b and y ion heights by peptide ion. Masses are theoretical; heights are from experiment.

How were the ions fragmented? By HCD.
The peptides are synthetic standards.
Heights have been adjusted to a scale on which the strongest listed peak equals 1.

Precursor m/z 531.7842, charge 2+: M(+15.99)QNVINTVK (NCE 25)
moz=147.113 I=0.370 ion=y1
moz=246.181 I=0.210 ion=y2
moz=276.101 I=0.560 ion=b2
moz=347.229 I=0.220 ion=y3
moz=390.144 I=0.190 ion=b3
moz=458.267 I=0.020 ion=y8(2+)
moz=461.272 I=0.520 ion=y4
moz=489.213 I=0.460 ion=b4
moz=574.356 I=0.800 ion=y5
moz=602.297 I=0.170 ion=b5
moz=673.424 I=0.350 ion=y6
moz=716.340 I=0.050 ion=b6
moz=787.467 I=1.000 ion=y7
moz=817.387 I=0.090 ion=b7
moz=915.526 I=0.120 ion=y8
moz=916.456 I=0.040 ion=b8

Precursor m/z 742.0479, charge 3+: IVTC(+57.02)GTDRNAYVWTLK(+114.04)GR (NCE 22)
moz=175.119 I=0.030 ion=y1
moz=213.160 I=0.240 ion=b2
moz=232.140 I=0.100 ion=y2
moz=314.207 I=0.040 ion=b3
moz=344.709 I=0.040 ion=y5(2+)
moz=437.748 I=0.190 ion=y6(2+)
moz=474.278 I=0.120 ion=y3
moz=487.283 I=0.060 ion=y7(2+)
moz=509.243 I=0.040 ion=b9(2+)
moz=544.761 I=0.200 ion=b10(2+)
moz=568.814 I=0.020 ion=y8(2+)
moz=587.362 I=0.170 ion=y4
moz=626.293 I=0.250 ion=b11(2+)
moz=675.827 I=0.140 ion=b12(2+)
moz=688.410 I=0.340 ion=y5
moz=739.405 I=0.030 ion=y11(2+)
moz=768.867 I=0.070 ion=b13(2+)
moz=819.391 I=0.050 ion=b14(2+)
moz=874.489 I=0.570 ion=y6
moz=875.953 I=0.140 ion=y14(2+)
moz=955.968 I=0.210 ion=y15(2+)
moz=973.558 I=0.220 ion=y7
moz=997.002 I=0.050 ion=b16(2+)
moz=1006.492 I=1.000 ion=y16(2+)
moz=1056.026 I=0.120 ion=y17(2+)
moz=1088.515 I=0.110 ion=b10
moz=1136.621 I=0.060 ion=y8
moz=1251.579 I=0.120 ion=b11
moz=1350.647 I=0.220 ion=b12

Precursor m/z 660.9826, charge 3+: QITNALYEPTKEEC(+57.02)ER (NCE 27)
moz=175.119 I=0.060 ion=y1
moz=242.150 I=0.110 ion=b2
moz=343.198 I=0.030 ion=b3
moz=425.690 I=0.060 ion=y6(2+)
moz=464.192 I=0.030 ion=y3
moz=476.214 I=0.030 ion=y7(2+)
moz=524.740 I=0.520 ion=y8(2+)
moz=589.261 I=0.130 ion=y9(2+)
moz=593.235 I=0.070 ion=y4
moz=670.793 I=0.700 ion=y10(2+)
moz=722.277 I=0.120 ion=y5
moz=727.335 I=0.630 ion=y11(2+)
moz=762.854 I=0.500 ion=y12(2+)
moz=819.875 I=0.260 ion=y13(2+)
moz=850.372 I=0.060 ion=y6
moz=870.399 I=1.000 ion=y14(2+)
moz=926.941 I=0.090 ion=y15(2+)
moz=933.468 I=0.020 ion=b8
moz=951.420 I=0.030 ion=y7
moz=1048.473 I=0.310 ion=y8
moz=1177.515 I=0.070 ion=y9
moz=1340.579 I=0.050 ion=y10

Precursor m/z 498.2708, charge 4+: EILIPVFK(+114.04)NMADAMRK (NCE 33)
moz=147.113 I=0.160 ion=y1
moz=243.134 I=0.170 ion=b2
moz=303.214 I=0.070 ion=y2
moz=346.181 I=0.090 ion=y6(2+)
moz=356.218 I=0.120 ion=b3
moz=411.702 I=0.060 ion=y7(2+)
moz=434.254 I=0.090 ion=y3
moz=469.302 I=0.120 ion=b4
moz=505.292 I=0.280 ion=y4
moz=507.927 I=1.000 ion=y12(3+)
moz=589.792 I=0.160 ion=y9(2+)
moz=620.318 I=0.700 ion=y5
moz=663.326 I=0.780 ion=y10(2+)
moz=691.356 I=0.580 ion=y6
moz=712.860 I=0.270 ion=y11(2+)
moz=761.387 I=0.650 ion=y12(2+)
moz=822.396 I=0.170 ion=y7
moz=936.439 I=0.230 ion=y8

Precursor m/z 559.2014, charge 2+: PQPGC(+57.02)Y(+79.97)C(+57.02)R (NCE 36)
moz=175.119 I=0.040 ion=y1
moz=226.119 I=0.320 ion=b2
moz=335.150 I=0.040 ion=y2
moz=398.119 I=0.030 ion=y5(2+)
moz=446.646 I=0.300 ion=y6(2+)
moz=578.179 I=0.060 ion=y3
moz=738.210 I=0.040 ion=y4
moz=795.231 I=0.220 ion=y5
moz=892.284 I=1.000 ion=y6